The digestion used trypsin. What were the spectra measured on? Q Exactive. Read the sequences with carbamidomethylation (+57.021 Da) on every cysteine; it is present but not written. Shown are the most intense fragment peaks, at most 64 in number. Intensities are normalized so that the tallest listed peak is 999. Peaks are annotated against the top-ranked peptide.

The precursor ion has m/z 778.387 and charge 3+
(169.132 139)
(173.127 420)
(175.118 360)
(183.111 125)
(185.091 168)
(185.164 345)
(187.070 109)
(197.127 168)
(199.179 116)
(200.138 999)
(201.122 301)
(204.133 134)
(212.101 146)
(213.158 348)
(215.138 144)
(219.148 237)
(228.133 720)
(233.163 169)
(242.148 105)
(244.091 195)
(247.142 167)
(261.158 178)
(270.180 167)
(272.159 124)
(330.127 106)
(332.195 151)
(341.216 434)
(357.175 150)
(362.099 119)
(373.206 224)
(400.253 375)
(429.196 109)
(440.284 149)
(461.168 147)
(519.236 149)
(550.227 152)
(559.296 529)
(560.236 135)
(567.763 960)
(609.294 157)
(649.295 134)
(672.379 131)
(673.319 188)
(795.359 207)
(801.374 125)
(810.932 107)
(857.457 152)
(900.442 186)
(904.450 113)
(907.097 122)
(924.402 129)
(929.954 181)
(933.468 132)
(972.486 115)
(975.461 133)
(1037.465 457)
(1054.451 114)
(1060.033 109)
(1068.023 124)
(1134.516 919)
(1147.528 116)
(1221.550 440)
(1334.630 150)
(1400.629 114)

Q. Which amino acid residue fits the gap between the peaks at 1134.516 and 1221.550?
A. Between the peaks lies a gap of 87.034, matching serine (S), for which the residue mass is 87.032.

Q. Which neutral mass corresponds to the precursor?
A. Multiplying (m/z − 1.00728) by 3 gives a neutral mass of 2332.139 Da.

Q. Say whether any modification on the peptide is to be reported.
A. Modifications to report: none.

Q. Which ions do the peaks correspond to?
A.
| m/z | ion |
|---|---|
| 200.138 | a2 |
| 567.763 | y9++ |
| 1134.516 | y9 |
| 228.133 | b2 |
| 1037.465 | y8 |
| 1221.550 | y10 |
| 341.216 | b3 |
| 173.127 | internal-IS-CO |
| 213.158 | internal-IV |
| 185.164 | internal-IV-CO |
| 201.122 | internal-IS |
| 244.091 | internal-EN |
| 900.442 | b8 |
| 185.091 | internal-SP |
| 550.227 | y4 |
| 357.175 | internal-QVE |
| 1334.630 | y11 |
| 519.236 | y8++ |
| 440.284 | b4 |
| 461.168 | internal-VMDD |
| 649.295 | y5 |
| 801.374 | b7 |
| 183.111 | internal-IS-H2O |
| 362.099 | internal-MDD |
| 429.196 | internal-DDVV |
| 330.127 | internal-DDV |

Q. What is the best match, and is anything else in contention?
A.
#1 NIIVMDDVVISPPYQVENCK (0.99)

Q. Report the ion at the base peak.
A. The annotation at m/z 200.138 is a2, which stands for the first 2 residues (NI), charge 1+, minus CO.